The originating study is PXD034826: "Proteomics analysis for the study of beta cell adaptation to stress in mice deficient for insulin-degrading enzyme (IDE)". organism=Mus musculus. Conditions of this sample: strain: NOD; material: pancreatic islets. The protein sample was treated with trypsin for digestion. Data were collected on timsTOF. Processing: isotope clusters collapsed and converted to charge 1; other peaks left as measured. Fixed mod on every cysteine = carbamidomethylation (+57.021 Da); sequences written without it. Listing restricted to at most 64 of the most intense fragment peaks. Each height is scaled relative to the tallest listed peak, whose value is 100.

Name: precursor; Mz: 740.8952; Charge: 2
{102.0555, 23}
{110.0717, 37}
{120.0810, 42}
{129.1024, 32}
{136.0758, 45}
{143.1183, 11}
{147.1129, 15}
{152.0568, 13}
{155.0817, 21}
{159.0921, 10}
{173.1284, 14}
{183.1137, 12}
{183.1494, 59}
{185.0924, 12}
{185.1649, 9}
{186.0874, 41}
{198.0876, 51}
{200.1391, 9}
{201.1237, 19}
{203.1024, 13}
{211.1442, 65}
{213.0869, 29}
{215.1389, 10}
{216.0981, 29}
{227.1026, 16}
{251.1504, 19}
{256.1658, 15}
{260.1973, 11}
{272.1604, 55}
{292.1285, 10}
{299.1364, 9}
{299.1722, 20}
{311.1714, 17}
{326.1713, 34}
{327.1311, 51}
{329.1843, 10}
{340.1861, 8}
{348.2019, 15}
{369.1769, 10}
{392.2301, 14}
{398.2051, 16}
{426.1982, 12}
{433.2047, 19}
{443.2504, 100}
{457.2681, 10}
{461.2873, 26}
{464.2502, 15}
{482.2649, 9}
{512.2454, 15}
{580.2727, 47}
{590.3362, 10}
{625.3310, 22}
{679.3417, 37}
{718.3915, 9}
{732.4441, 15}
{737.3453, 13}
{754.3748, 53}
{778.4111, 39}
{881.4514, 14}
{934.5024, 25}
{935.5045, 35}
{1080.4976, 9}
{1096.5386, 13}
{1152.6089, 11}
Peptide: LSQYQEPIHLPGV
P(correct): 55%
Other contenders: another sequence or form 45%
Measured neutral mass: 1479.776 Da
What each peak is: {"102.0555": "imm. E", "110.0717": "imm. H", "136.0758": "imm. Y", "173.1284": "a2", "183.1137": "b2-H2O", "201.1237": "b2", "272.1604": "y3", "311.1714": "b3-H2O", "329.1843": "b3", "732.4441": "y7", "1096.5386": "b9", "1152.6089": "y10"}